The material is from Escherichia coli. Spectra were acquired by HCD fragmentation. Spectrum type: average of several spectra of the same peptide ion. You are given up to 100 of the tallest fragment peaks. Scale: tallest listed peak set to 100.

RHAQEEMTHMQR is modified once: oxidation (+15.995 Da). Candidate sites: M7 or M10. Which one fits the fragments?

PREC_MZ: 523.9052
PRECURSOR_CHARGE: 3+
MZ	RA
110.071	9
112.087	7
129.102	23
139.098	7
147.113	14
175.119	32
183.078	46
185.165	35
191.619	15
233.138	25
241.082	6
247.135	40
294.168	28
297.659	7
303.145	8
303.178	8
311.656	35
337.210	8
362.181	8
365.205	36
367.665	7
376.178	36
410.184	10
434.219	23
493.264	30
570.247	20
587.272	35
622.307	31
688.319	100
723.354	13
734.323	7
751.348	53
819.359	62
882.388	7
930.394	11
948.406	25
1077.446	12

The ion evidence from y4 at 587.272, y5 at 688.319 and b7 at 882.388 matches a modified M10 and not a modification on M7. The modification is placed on M10, which gives RHAQEEMTHM[+15.9949]QR.

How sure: 0.98
What each peak is: 175.119 y1, 303.178 y2, 587.272 y4, 688.319 y5, 819.359 y6, 410.184 y6++, 948.406 y7, 1077.446 y8, 294.168 b2, 365.205 b3, 493.264 b4, 247.135 b4++, 622.307 b5, 311.656 b5++, 751.348 b6, 376.178 b6++, 882.388 b7, 570.247 y4-NH3, 930.394 y7-H2O, 303.145 b5-NH3++, 734.323 b6-NH3, 367.665 b6-NH3++, 337.210 a3, 723.354 a6, 110.071 Imm-H, 112.087 Imm-R-NH3